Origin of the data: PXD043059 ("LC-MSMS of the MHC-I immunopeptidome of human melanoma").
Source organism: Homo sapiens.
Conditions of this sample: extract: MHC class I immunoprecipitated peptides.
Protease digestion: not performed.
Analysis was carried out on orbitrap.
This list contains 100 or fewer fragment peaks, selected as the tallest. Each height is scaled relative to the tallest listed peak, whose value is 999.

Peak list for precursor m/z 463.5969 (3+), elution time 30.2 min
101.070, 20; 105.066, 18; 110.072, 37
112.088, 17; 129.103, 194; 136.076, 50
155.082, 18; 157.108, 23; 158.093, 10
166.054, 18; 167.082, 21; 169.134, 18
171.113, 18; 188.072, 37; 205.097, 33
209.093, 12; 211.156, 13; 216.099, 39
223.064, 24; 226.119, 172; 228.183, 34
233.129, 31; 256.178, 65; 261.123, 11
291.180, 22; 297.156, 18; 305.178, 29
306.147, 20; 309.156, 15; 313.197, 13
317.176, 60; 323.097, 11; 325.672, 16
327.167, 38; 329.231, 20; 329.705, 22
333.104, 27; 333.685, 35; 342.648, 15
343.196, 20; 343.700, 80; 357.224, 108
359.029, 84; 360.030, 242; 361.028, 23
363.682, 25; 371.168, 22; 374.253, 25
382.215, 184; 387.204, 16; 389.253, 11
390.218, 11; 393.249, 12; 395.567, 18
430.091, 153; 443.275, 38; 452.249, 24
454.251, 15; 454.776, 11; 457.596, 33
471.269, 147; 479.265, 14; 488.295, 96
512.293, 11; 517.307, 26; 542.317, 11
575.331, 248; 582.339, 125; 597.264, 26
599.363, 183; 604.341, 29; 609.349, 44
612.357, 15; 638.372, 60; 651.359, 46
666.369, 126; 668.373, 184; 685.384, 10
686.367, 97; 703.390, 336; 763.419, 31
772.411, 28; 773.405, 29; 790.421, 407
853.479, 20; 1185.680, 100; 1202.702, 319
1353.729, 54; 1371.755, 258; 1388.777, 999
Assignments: y1 +W 205.10; y2 +T 306.15; y4 +IR 575.33; y5 +Q 703.39; y6 +S 790.42; b2 +RV 256.18; b3 +T 357.22; b4 +N 471.27; b5 +K 599.36; b6++ +S 343.70; b9++ +QIR 542.32; y5-H2O 685.38; y5-NH3 686.37; y5-H2O++ 343.20; y6-H2O 772.41; y6-NH3++ 387.20; b5-NH3 582.34; b5-H2O++ 291.18; a2 228.18; a3 329.23; a4 443.28; prec-H2O+++ 457.60; prec 1388.78; immonium Q 101.07; immonium R-NH3 112.09
Proposed sequence: RVTNKSQIRTW
Certainty: 99%
Mods: none | Formula: C60H101N21O17 | Calculated monoisotopic mass: 1387.7684 Da | Precursor mass error: +0.3 ppm | Cleavages seen: 8 of 10 | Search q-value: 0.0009 | Organism: Homo sapiens | Order not fixed by the main ion series: R1-V2, I8-R9